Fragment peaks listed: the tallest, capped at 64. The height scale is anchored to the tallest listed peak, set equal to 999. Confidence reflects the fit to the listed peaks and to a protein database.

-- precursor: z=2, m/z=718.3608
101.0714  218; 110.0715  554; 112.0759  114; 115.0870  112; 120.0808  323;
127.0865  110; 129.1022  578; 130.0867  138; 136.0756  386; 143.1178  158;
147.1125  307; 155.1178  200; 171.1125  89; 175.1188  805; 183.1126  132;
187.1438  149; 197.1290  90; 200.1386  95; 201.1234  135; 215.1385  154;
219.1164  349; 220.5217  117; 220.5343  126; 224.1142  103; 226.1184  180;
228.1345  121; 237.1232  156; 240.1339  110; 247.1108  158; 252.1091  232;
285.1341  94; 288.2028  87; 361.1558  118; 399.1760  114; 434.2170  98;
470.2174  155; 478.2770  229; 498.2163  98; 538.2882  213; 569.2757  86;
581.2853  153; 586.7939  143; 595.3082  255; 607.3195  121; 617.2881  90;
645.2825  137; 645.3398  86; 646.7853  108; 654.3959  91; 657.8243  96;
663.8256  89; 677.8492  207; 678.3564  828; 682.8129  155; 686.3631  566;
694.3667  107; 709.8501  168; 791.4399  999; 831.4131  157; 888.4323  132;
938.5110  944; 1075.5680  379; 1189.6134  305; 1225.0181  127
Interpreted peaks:
175.1188: y1
478.2770: y3
607.3195: y4
678.3564: y5
791.4399: y6
938.5110: y7
1075.5680: y8
538.2882: y8++
1189.6134: y9
595.3082: y9++
247.1108: b2
361.1558: b3
498.2163: b4
645.2825: b5
586.7939: y9-NH3++
183.1126: b2-CH4SO
434.2170: b4-CH4SO
581.2853: b5-CH4SO
694.3667: b6-CH4SO
219.1164: a2
470.2174: a4
617.2881: a5
686.3631: p-CH4SO++
709.8501: p-NH3++
224.1142: NH-CO internal
252.1091: NH internal
285.1341: HF internal
399.1760: NHF internal
110.0715: imm(H)
120.0808: imm(F)
What it could be:
- M[+15.9949]VNHFIAEFK[+27.9949]R [90%]
Modified residues: oxidation on M1 and formylation on K10
Elemental formula: C65H98N18O17S
Theoretical neutral mass: 1434.7078 Da
Mass error: -0.5 ppm
Intensity explained: 63%
Cleavages seen: 8 of 10
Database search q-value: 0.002

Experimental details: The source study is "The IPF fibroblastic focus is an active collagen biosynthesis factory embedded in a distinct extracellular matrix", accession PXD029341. Origin (species): Homo sapiens. Conditions of this sample: material: lung tissue, laser capture microdissected; clinical group: non-fibrotic control. The digesting enzyme was trypsin. The instrument in this experiment was Q Exactive HF; ions were fragmented by HCD.